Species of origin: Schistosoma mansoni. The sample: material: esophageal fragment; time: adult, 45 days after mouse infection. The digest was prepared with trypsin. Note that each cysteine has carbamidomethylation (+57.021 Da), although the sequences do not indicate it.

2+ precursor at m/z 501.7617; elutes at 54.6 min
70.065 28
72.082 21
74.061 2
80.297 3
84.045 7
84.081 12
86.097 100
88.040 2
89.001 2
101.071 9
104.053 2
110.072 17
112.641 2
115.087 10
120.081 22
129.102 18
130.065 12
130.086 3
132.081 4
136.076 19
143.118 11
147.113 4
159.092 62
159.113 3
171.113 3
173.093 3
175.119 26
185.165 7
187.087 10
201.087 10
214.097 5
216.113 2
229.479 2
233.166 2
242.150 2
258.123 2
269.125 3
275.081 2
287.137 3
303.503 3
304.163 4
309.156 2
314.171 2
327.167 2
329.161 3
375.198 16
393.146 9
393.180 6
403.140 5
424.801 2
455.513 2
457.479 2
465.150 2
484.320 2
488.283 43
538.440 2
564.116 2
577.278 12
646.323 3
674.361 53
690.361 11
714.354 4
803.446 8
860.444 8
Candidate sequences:
* AAWWLAER (confidence 99%)
Mods: none
Chemical formula: C48H67N13O11
Calculated mass: 1001.5083 Da
Precursor error: +0.5 ppm
Cleavages seen: 6 of 7
Measured neutral mass: 1001.509 Da
Order not fixed by the main ion series: none
Ions assigned: [(84.045, "imm. E-H2O"), (86.097, "imm. L/I"), (115.087, "a2"), (159.092, "imm. W"), (173.093, "int(AE-CO)"), (175.119, "y1"), (201.087, "int(AE)"), (258.123, "int(AW)"), (287.137, "y2-NH3"), (304.163, "y2"), (314.171, "int(LAE)"), (329.161, "b3"), (375.198, "y3"), (488.283, "y4"), (674.361, "y5"), (860.444, "y6")]